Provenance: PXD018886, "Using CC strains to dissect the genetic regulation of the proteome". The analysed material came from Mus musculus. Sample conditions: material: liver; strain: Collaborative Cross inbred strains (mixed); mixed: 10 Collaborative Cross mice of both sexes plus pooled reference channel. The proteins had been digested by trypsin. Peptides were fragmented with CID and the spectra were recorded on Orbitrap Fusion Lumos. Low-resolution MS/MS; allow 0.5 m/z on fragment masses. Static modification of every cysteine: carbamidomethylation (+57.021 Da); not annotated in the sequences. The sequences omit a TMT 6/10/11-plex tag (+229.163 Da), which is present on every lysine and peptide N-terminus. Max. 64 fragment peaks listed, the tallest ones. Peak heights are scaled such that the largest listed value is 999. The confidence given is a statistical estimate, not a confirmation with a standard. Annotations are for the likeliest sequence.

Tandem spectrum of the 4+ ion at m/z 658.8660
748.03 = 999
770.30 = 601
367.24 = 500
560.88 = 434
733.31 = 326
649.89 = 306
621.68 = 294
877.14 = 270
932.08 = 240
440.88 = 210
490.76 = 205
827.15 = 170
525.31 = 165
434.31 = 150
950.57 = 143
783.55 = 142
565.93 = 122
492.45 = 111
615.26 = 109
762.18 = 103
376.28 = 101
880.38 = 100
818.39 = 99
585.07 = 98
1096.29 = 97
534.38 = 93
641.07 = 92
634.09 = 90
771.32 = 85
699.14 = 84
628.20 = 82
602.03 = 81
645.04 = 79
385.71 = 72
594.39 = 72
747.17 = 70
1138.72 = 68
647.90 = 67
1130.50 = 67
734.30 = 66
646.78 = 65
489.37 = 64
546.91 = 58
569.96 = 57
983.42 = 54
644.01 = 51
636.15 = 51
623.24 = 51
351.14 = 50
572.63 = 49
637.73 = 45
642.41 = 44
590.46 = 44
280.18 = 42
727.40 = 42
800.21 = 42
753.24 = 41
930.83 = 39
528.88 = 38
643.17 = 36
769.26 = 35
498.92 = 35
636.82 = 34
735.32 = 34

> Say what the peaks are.
376.28,y1 +K
489.37,y2 +L
733.31,y4 +PM(+15.99)
367.24,y4²⁺
880.38,y5 +F
440.88,y5²⁺
546.91,y7²⁺ +LV
590.46,y8²⁺ +S
748.03,y11²⁺ +PAF
783.55,y12²⁺ +A
932.08,y15²⁺ +PLS
628.20,b4
770.30,b6 +AA
434.31,b7²⁺ +P
534.38,b9²⁺ +LS
727.40,b13²⁺
877.14,b16²⁺ +SLV
950.57,b17²⁺ +F
560.88,b10-H2O²⁺
490.76,b8²⁺ or y6²⁺
699.14,b5 or y10²⁺
827.15,y13²⁺ or b15²⁺
734.30,y4 iso1
771.32,b6 iso1

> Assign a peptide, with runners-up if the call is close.
GEPDAAPLSAPAFSLVFPM(+15.99)LK - confident

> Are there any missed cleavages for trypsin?
Zero.

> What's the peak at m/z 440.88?
The signal at m/z 440.88 corresponds to y5²⁺, namely the last 5 residues (FPMLK), charge 2+.

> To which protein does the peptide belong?
Stalled ribosome sensor GCN1 (Gcn1, E9PVA8), residues 966 to 986.